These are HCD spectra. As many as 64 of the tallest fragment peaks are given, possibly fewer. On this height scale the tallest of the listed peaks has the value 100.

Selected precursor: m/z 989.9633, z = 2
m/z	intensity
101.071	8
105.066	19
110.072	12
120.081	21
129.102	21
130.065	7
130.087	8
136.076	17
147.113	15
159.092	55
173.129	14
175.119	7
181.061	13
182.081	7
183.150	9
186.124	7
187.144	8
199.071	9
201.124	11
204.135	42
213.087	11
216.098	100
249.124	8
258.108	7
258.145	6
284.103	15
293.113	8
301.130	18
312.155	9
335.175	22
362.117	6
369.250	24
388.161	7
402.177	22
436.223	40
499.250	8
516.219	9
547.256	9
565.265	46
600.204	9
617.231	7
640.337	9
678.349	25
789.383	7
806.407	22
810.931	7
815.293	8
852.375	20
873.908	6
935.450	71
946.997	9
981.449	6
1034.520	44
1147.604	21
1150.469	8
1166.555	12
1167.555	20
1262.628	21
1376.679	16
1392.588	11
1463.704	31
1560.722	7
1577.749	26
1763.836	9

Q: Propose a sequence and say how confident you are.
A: SQWNSNDLVEQIETMGK
ID confidence: 0.99
Other candidates: none found

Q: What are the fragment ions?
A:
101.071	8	immonium Q
105.066	19	?
110.072	12	?
120.081	21	?
129.102	21	y1-H2O
130.065	7	?
130.087	8	y1-NH3
136.076	17	?
147.113	15	y1
159.092	55	immonium W
173.129	14	?
175.119	7	?
181.061	13	?
182.081	7	?
183.150	9	?
186.124	7	y2-H2O
187.144	8	?
199.071	9	b2-NH3
201.124	11	?
204.135	42	y2
213.087	11	?
216.098	100	b2
249.124	8	?
258.108	7	internal EQ
258.145	6	?
284.103	15	?
293.113	8	?
301.130	18	internal WN
312.155	9	?
335.175	22	y3
362.117	6	?
369.250	24	?
388.161	7	internal WNS
402.177	22	b3
436.223	40	y4
499.250	8	?
516.219	9	b4
547.256	9	y5-H2O
565.265	46	y5
600.204	9	?
617.231	7	?
640.337	9	?
678.349	25	y6
789.383	7	y14^2
806.407	22	y7
810.931	7	?
815.293	8	b7-NH3
852.375	20	?
873.908	6	y15-NH3^2
935.450	71	y8
946.997	9	?
981.449	6	p-NH3^2
1034.520	44	y9
1147.604	21	y10
1150.469	8	?
1166.555	12	?
1167.555	20	?
1262.628	21	y11
1376.679	16	y12
1392.588	11	?
1463.704	31	y13
1560.722	7	y14-NH3
1577.749	26	y14
1763.836	9	y15

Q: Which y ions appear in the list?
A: y1, y2, y3, y4, y5, y6, y7, y8, y9, y10, y11, y12, y13, y14 and y15.

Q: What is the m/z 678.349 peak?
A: Ion: y6. m/z: 678.349. Corresponds to the last 6 residues (IETMGK), charge 1+.

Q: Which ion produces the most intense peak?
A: The peak at m/z 216.098 is the ion b2, which here means the first 2 residues (SQ), charge 1+.

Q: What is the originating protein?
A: Membrane-associated phosphatidylinositol transfer protein 3 (PITPNM3, Q9BZ71), residues 54 to 70.